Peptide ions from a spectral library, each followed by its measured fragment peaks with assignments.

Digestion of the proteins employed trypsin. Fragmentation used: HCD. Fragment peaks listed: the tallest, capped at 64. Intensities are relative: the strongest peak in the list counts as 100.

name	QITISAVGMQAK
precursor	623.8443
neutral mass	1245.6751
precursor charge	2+
No.;MZ;I(rel);Ion
1;130.086;17;y1-NH3
2;133.042;34;
3;136.075;100;
4;147.113;21;y1
5;175.118;79;
6;178.064;40;
7;181.062;16;
8;183.112;20;
9;187.144;18;
10;193.329;12;
11;196.144;35;
12;197.128;26;
13;201.124;37;y2-NH3
14;214.155;45;a2
15;217.082;19;
16;219.513;15;
17;221.085;15;
18;224.138;17;b2-H2O
19;239.095;17;
20;242.149;18;b2
21;271.175;33;
22;283.144;56;
23;288.148;14;
24;289.098;32;
25;312.154;19;
26;321.559;15;
27;326.169;15;b3-NH3
28;337.121;41;
29;372.135;13;
30;375.146;13;
31;392.167;16;
32;434.240;27;
33;449.194;28;
34;450.211;24;
35;534.266;37;y5
36;540.270;20;
37;577.310;20;
38;578.317;21;
39;612.256;50;
40;633.333;17;y6
41;641.302;18;
42;704.389;24;y7
43;711.320;27;
44;725.382;25;
45;788.385;16;
46;789.377;18;
47;791.406;39;y8
48;824.299;15;
49;853.434;23;
50;858.396;50;
51;904.473;17;
52;937.472;16;
53;959.445;70;
54;982.476;25;
55;1005.544;26;y10
56;1069.517;27;
Est. probability: 0.99

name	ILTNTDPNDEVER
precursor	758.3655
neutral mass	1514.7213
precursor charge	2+
No.;MZ;I(rel);Ion
1;167.057;4;
2;175.119;10;y1
3;199.070;4;
4;199.180;30;a2
5;209.104;6;
6;216.098;18;int. TN
7;221.084;6;
8;225.045;4;
9;227.174;18;b2
10;281.051;7;
11;299.061;12;
12;299.135;6;int. TNT-H2O
13;317.146;3;int. TNT
14;328.220;4;b3
15;338.200;4;
16;341.019;4;
17;355.069;5;
18;359.029;10;
19;365.192;7;
20;395.166;4;
21;408.235;4;
22;409.242;5;
23;415.036;7;
24;429.700;9;y7++
25;432.176;5;
26;436.228;7;
27;456.244;4;
28;483.237;6;
29;494.261;4;
30;532.271;12;y4
31;554.267;3;
32;555.267;6;
33;594.297;4;
34;595.303;4;
35;602.274;3;
36;612.285;5;
37;622.296;8;
38;623.295;18;
39;636.273;4;y11-H2O++
40;692.815;5;y12-H2O++
41;730.340;4;
42;740.344;7;
43;841.384;4;
44;858.391;100;y7
45;973.425;17;y8
46;1074.469;13;y9
47;1171.490;4;y10-NH3
48;1188.513;13;y10
49;1197.294;4;
50;1272.553;6;
51;1289.553;25;y11
52;1290.572;13;
Est. probability: 0.99

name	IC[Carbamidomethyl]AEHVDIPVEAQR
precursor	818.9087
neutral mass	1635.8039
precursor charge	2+
No.;MZ;I(rel);Ion
1;175.119;22;y1
2;209.140;10;
3;212.478;6;
4;230.595;6;
5;232.075;7;int. C[Carbamidomethyl]A
6;252.895;7;
7;274.122;18;b2
8;338.146;8;int. AEH
9;345.159;14;b3
10;374.216;15;y3
11;457.951;7;
12;474.201;10;b4
13;498.174;11;int. C[Carbamidomethyl]AEH
14;503.254;9;y4
15;582.311;31;y10++
16;583.266;26;a5
17;611.260;29;b5
18;665.322;9;
19;682.339;21;
20;699.375;100;y6
21;700.388;14;
22;710.327;11;b6
23;741.528;8;
24;755.403;90;
25;762.370;19;y13++
26;812.460;50;y7
27;813.452;12;
28;825.355;33;b7
29;826.374;11;
30;834.486;8;
31;911.445;7;
32;927.489;76;y8
33;938.441;20;b8
34;1026.552;57;y9
35;1163.613;24;y10
36;1197.173;8;
37;1292.675;17;y11
38;1363.687;12;y12
Est. probability: 0.99